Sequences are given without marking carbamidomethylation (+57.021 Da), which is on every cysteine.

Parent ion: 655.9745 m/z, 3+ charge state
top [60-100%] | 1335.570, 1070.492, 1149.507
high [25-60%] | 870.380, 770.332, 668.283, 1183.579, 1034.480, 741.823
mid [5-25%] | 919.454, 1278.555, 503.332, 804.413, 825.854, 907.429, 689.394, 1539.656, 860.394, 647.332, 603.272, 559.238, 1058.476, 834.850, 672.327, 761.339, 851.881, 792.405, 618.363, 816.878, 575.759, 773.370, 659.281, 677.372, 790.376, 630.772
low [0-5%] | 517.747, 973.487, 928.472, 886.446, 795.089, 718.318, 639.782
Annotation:
- 503.332: y4
- 618.363: y5 +D
- 689.394: y6 +A
- 804.413: y7 +D
- 919.454: y8 +D
- 1034.480: y9 +D
- 517.747: y9^2
- 1149.507: y10 +D
- 1278.555: y11 +E
- 639.782: y11^2
- 1335.570: y12 +G
- 668.283: y12^2
- 741.823: y13^2 +F
- 1539.656: y14 +G
- 770.332: y14^2
- 834.850: y15^2 +E
- 870.380: y16^2 +A
- 630.772: y11-H2O^2
- 659.281: y12-H2O^2
- 761.339: y14-H2O^2
- 825.854: y15-H2O^2
Possible peptides:
1. LIAEGFGEDDDDADSKLR (prob. 99%)
Mods: none
Bonds covered: 13 of 17
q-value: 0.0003
Likely co-fragmented peptide: KLYDDLNAGFR (2+), giving y6 677.372, y7 792.405, y8 907.429, y9 1070.492, y10 1183.579

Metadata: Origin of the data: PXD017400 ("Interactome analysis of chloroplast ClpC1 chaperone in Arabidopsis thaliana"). Taxon: Arabidopsis thaliana. enzyme=trypsin. For these measurements the instrument was Q Exactive.